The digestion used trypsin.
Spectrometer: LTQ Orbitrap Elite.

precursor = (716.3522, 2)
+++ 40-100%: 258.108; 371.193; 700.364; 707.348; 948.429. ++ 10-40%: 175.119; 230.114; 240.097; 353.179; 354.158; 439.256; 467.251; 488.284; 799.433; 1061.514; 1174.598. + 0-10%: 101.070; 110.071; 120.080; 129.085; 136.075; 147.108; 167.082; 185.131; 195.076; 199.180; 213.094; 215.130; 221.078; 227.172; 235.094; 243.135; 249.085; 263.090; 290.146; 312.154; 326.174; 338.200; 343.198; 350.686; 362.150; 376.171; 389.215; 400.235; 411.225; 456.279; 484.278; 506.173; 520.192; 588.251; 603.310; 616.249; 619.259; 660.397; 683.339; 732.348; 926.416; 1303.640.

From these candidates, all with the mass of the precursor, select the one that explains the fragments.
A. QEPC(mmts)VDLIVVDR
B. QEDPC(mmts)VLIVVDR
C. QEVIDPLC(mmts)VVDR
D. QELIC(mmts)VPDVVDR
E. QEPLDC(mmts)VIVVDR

The answer is D, QELIC(mmts)VPDVVDR.

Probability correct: 99%
Fragment assignments: 101.07 [a1], 175.12 [y1], 230.11 [a2], 235.09 [internal IC(mmts)-28], 240.10 [b2-18], 243.14 [internal EL], 258.11 [b2], 263.09 [internal IC(mmts)], 290.15 [y2], 312.15 [internal VPD], 343.20 [a3], 350.69 [y6^2], 353.18 [b3-18], 371.19 [b3], 376.17 [internal LIC(mmts)], 389.22 [y3], 411.23 [internal VPDV], 456.28 [a4], 467.25 [b4-17], 484.28 [b4], 488.28 [y4], 603.31 [y5], 616.25 [b5-17], 683.34 [y6-17], 700.36 [y6], 707.35 [precursor-18^2], 732.35 [b6], 799.43 [y7], 926.42 [b8-18], 948.43 [y8], 1061.51 [y9], 1174.60 [y10], 1303.64 [y11]